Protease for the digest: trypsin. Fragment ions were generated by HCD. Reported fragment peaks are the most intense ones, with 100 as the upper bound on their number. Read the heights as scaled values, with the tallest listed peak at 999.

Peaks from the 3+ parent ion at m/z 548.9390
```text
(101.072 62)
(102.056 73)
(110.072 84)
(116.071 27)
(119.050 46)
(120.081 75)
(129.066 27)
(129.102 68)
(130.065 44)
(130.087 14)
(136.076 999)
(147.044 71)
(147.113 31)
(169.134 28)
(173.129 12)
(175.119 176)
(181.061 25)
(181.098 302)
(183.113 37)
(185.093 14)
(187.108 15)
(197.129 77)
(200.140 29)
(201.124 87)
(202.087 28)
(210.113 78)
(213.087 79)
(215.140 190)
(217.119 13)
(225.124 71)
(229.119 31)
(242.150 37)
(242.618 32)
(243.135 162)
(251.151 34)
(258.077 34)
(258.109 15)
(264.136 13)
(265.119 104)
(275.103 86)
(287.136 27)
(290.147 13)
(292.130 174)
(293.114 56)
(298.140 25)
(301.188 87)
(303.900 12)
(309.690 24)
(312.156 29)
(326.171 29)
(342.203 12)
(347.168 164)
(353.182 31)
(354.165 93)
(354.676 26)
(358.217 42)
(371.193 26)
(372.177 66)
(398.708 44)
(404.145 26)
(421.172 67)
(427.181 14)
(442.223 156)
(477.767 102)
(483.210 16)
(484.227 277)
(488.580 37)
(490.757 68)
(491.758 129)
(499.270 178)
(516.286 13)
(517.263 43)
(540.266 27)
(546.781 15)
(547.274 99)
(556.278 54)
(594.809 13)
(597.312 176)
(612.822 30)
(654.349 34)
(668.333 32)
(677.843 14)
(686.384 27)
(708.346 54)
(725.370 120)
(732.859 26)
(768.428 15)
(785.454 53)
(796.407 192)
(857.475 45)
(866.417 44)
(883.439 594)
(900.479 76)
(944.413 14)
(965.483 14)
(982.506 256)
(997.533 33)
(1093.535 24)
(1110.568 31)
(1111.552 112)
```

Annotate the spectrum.
175.119 -> y1 | 290.147 -> y2 | 347.168 -> y3 | 484.227 -> y4 | 242.618 -> y4^2 | 597.312 -> y5 | 725.370 -> y6 | 796.407 -> y7 | 398.708 -> y7^2 | 883.439 -> y8 | 442.223 -> y8^2 | 982.506 -> y9 | 491.758 -> y9^2 | 1111.552 -> y10 | 556.278 -> y10^2 | 612.822 -> y11^2 | 292.130 -> b2 | 421.172 -> b3 | 708.346 -> y6-NH3 | 354.676 -> y6-NH3^2 | 866.417 -> y8-NH3 | 965.483 -> y9-NH3 | 1093.535 -> y10-H2O | 547.274 -> y10-H2O^2 | 668.333 -> y12-H2O^2 | 732.859 -> y13-NH3^2 | 275.103 -> b2-NH3 | 404.145 -> b3-NH3 | 264.136 -> a2 | 187.108 -> internal VS | 201.124 -> internal Q(deam)V-CO | 215.140 -> internal EL-CO | 225.124 -> internal EL-H2O | 229.119 -> internal Q(deam)V | 242.150 -> internal QL | 243.135 -> internal EL | 251.151 -> internal LH | 258.109 -> internal QE | 287.136 -> internal SAQ | 342.203 -> internal LQ(deam)V | 353.182 -> internal QEL-H2O | 354.165 -> internal ELQ(deam)-H2O | 371.193 -> internal QEL | 372.177 -> internal ELQ(deam) | 101.072 -> immonium Q | 102.056 -> immonium E | 110.072 -> immonium H | 136.076 -> immonium Y

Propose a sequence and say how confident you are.
YQELQ(deam)VSAQLHGDR
Assignment confidence: 99%
Alternative assignments: none in contention

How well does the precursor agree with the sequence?
m/z calculated: 548.9374. Resulting error: +2.9 ppm.